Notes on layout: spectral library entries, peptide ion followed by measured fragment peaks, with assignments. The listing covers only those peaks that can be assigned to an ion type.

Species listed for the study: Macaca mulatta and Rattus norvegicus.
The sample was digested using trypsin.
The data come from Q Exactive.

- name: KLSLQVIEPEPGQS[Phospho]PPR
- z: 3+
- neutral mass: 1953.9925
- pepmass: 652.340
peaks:
{155.080, 3.7} [internal-PG]
{173.127, 10.2} [internal-LS-CO]
{175.118, 12.2} [y1]
{195.112, 3.6} [internal-PP]
{199.106, 36.7} [internal-EP-CO]
{201.122, 6.7} [internal-LS]
{209.090, 9.2} [internal-EP-H2O]
{227.100, 41.6} [internal-EP]
{243.132, 7.6} [internal-IE]
{265.056, 6.5} [internal-S[Phospho]P]
{272.169, 3.5} [y2]
{283.137, 6.9} [internal-PGQ]
{329.178, 9.4} [internal-SLQ]
{341.215, 6.2} [internal-LQV]
{360.690, 34.8} [y7-H3PO4 2+]
{369.222, 88.2} [y3]
{409.678, 70.9} [y7 2+]
{428.246, 8.9} [internal-SLQV]
{438.244, 10.2} [y4-H3PO4]
{522.725, 3.4} [y9 2+]
{536.219, 6.6} [y4]
{566.298, 8.7} [y5-H3PO4]
{570.358, 16.7} [b5]
{623.322, 28.9} [y6-H3PO4]
{641.429, 7.9} [a6]
{669.424, 58.3} [b6]
{720.373, 100.0} [y7-H3PO4]
{754.516, 3.7} [a7]
{782.509, 33.9} [b7]
{818.350, 77.9} [y7]
{893.544, 6.4} [b8-H2O]
{911.550, 56.1} [b8]
{929.385, 3.6} [y8-H2O]
{946.463, 23.0} [y9-H3PO4]
{1044.440, 12.9} [y9]
{1137.644, 19.2} [b10]
How sure: 0.99

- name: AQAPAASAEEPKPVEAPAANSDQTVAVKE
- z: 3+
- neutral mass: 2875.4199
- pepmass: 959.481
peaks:
{200.102, 100.0} [b2]
{226.154, 21.3} [internal-PK]
{228.169, 4.8} [internal-VK]
{240.133, 25.9} [internal-APA]
{254.112, 5.2} [b3-NH3]
{271.139, 42.2} [b3]
{276.154, 39.2} [y2]
{311.171, 11.2} [internal-APAA]
{326.168, 5.7} [internal-PVE]
{327.167, 7.2} [internal-PAAS]
{351.165, 8.7} [b4-NH3]
{375.224, 8.8} [y3]
{397.205, 7.4} [internal-PVEA]
{398.202, 8.3} [internal-PAASA]
{422.202, 4.9} [b5-NH3]
{439.227, 5.4} [b5]
{446.260, 22.0} [y4]
{510.264, 6.1} [b6]
{527.245, 11.5} [internal-PAASAE]
{545.327, 5.1} [y5]
{551.316, 5.5} [internal-PKPVE]
{622.355, 18.0} [internal-PKPVEA]
{646.373, 5.1} [y6]
{665.334, 7.9} [y13 2+]
{665.831, 12.0} [b14-NH3 2+]
{774.434, 10.6} [y7]
{976.013, 6.9} [y19 2+]
{976.501, 23.4} [y9]
{1090.540, 13.0} [y10]
{1140.570, 5.4} [y22 2+]
{1161.575, 14.7} [y11]
{1184.082, 10.7} [y23 2+]
{1219.603, 5.6} [y24 2+]
{1220.106, 10.0} [y24 2+ isotope]
{1232.607, 5.5} [y12]
{1233.607, 7.7} [y12 isotope]
{1303.660, 25.8} [y26 2+]
{1329.661, 39.0} [y13]
{1339.174, 10.2} [y27 2+]
{1339.668, 19.1} [y27 2+ isotope]
{1400.694, 8.5} [y14]
{1530.745, 6.0} [b16-NH3]
{1547.763, 5.9} [b16]
{1725.868, 18.2} [y17]
{1951.029, 9.8} [y19]
How sure: 0.99